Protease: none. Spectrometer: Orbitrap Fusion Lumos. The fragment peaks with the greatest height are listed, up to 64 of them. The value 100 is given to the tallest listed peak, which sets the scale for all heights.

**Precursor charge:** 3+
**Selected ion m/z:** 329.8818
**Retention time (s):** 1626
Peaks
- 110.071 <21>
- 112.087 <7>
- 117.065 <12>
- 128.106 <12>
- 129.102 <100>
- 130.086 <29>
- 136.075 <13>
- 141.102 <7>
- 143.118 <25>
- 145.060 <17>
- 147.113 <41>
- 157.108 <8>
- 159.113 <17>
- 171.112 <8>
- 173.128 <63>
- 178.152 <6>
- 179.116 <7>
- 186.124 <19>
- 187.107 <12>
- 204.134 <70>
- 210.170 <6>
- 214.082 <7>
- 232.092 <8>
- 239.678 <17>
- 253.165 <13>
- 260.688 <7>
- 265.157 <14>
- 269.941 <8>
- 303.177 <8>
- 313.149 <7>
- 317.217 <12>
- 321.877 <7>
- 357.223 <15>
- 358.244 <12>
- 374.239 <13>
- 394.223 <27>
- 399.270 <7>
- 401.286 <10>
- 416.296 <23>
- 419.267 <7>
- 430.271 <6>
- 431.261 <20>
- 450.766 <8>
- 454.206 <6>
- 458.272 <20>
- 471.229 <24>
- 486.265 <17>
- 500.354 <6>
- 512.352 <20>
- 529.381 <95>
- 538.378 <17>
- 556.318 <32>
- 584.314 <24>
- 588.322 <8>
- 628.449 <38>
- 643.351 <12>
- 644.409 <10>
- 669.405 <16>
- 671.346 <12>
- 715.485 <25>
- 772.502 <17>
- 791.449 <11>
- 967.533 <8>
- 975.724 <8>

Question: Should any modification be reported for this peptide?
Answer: No, none.

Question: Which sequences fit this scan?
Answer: KSGSVIRLK 0.99

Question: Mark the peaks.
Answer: R-NH3 immonium 112.087, y_1-H2O 129.102, y_1-NH3 130.086, y_1 147.113, int. SGS-H2O 214.082, int. SGS 232.092, y_6++ 358.244, y_3-NH3 399.270, y_3 416.296, y_8++ 430.271, y_4-NH3 512.352, y_4 529.381, y_5 628.449, y_6 715.485, y_7 772.502